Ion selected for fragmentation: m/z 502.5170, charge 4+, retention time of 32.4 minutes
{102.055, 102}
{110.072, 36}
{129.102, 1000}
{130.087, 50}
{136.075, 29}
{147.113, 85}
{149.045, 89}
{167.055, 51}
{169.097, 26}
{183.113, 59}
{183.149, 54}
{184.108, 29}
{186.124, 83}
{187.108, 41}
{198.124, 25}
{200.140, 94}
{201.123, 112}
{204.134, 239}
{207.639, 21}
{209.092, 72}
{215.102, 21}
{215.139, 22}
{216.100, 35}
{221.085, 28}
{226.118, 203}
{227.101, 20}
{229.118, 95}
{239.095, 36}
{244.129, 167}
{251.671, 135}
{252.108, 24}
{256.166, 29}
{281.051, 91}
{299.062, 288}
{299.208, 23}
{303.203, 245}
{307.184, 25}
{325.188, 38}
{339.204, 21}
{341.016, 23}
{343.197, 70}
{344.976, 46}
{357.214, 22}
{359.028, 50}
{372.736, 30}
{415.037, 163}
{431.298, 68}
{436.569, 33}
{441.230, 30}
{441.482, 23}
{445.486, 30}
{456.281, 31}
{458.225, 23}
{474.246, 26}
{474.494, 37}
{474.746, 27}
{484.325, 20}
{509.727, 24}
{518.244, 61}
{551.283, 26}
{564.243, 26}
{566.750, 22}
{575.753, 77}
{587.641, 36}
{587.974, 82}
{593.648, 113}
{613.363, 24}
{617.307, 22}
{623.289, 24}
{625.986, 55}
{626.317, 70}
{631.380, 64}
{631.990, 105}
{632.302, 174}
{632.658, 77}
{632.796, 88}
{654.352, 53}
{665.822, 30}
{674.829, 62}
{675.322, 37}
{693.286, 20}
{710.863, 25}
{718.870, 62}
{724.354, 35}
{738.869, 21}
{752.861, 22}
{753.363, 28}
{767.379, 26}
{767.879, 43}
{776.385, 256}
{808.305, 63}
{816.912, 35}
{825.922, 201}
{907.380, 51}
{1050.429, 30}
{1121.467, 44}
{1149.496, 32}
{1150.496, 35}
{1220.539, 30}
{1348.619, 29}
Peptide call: IDKVDEERYDLEAKVGK (very strong)
PTMs: none
Calculated mass: 2006.0320 Da
Share of listed intensity explained: 56%
Backbone bonds with an ion: 13 of 16
Protein: Troponin I (B9VJM2)
Protein positions: 68-84
Observed mass: 2006.039 Da
Stretches of unproven order: E7-D10
Ion assignments: 102.06 Imm-E | 129.10 y(1)-H2O | 130.09 y(1)-NH3 | 136.08 Imm-Y | 147.11 y(1) | 186.12 y(2)-H2O | 187.11 y(2)-NH3 | 201.12 a(2) | 204.13 y(2) | 207.64 y(4)-NH3(2+) | 229.12 b(2) | 251.67 y(5)(2+) | 299.21 int AKV | 303.20 y(3) | 307.18 y(6)-H2O(2+) | 339.20 b(3)-H2O | 343.20 int DKV | 357.21 b(3) | 372.74 y(7)(2+) | 431.30 y(4) | 436.57 y(11)(3+) | 445.49 y(15)(4+) | 456.28 b(4) | 458.23 int DKVD | 474.25 y(16)(4+) | 474.49 y(16)(4+) isotope | 474.75 y(16)(4+) 2nd isotope | 564.24 int ERYD | 593.65 y(15)(3+) | 613.36 y(6)-H2O | 623.29 b(10)-H2O(2+) | 631.38 y(6) | 631.99 y(16)(3+) | 632.30 b(10)(2+) | 654.35 y(11)(2+) | 718.87 y(12)(2+) | 753.36 b(12)(2+) | 767.38 y(13)-H2O(2+) | 767.88 y(13)-NH3(2+) | 776.39 y(13)(2+) | 816.91 y(14)-H2O(2+) | 825.92 y(14)(2+)

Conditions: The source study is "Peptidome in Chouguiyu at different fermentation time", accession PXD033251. The analysed material came from Siniperca chuatsi. Conditions of this sample: material: fermented fish (Chouguiyu); treatment: spontaneous fermentation; time: 8 days fermentation; extract: peptide extract (0.01 M HCl, ethanol deproteinised). These peptides were analyzed without prior protease digestion. Note that the data were acquired on Q Exactive HF with HCD fragmentation.